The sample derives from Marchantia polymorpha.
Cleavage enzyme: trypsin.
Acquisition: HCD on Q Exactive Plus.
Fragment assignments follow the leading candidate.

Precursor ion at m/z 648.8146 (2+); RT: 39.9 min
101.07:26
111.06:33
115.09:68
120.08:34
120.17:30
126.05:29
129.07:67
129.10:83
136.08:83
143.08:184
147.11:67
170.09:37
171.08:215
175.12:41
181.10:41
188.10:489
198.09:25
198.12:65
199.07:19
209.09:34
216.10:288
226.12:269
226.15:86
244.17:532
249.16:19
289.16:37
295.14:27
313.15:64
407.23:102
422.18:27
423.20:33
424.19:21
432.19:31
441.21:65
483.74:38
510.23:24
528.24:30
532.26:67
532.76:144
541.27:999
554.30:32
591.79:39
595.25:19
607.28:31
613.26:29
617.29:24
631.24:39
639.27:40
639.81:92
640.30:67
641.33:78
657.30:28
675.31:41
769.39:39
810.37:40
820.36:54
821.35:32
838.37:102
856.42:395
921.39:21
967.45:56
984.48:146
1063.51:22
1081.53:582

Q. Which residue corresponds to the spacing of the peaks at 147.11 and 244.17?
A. That is a gap of 97.06, so it matches proline (P) (residue mass 97.05).

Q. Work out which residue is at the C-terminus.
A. Residue: lysine (K).

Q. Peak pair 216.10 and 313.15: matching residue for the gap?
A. The difference is 97.05, which corresponds to proline (P), residue mass 97.05.

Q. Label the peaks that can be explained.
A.
  147.11 y1 +K
  244.17 y2 +P
  407.23 y3 +Y
  554.30 y4 +F
  641.33 y5 +S
  769.39 y6 +Q
  856.42 y7 +S
  984.48 y8 +Q
  1081.53 y9 +P
  541.27 y9 2+
  591.79 y10 2+ +T
  216.10 b2 +NT
  313.15 b3 +P
  441.21 b4 +Q
  528.24 b5 +S
  129.10 y1-H2O
  226.15 y2-H2O
  967.45 y8-NH3
  483.74 y8-H2O 2+
  532.26 y9-H2O 2+
  532.76 y9-NH3 2+
  198.09 b2-H2O
  199.07 b2-NH3
  295.14 b3-H2O
  423.20 b4-H2O
  424.19 b4-NH3
  510.23 b5-H2O
  639.27 b6-NH3
  188.10 a2
  639.81 prec-H2O 2+
  640.30 prec-NH3 2+
  198.12 internal-PQ-CO
  226.12 internal-PQ
  675.31 internal-PQSQSF
  101.07 imm(Q)
  120.08 imm(F)
  136.08 imm(Y)

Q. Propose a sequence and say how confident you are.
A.
#1 NTPQSQSFYPK (very high, 99%)

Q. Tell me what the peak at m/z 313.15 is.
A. The peak at m/z 313.15 is assigned to b3, which represents the first 3 residues (NTP), charge 1+.

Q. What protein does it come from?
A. GH16 domain-containing protein (AXG93_2022s1040, A0A176VYS8), residues 180 to 190 (not unique: other genes encoding it, 1).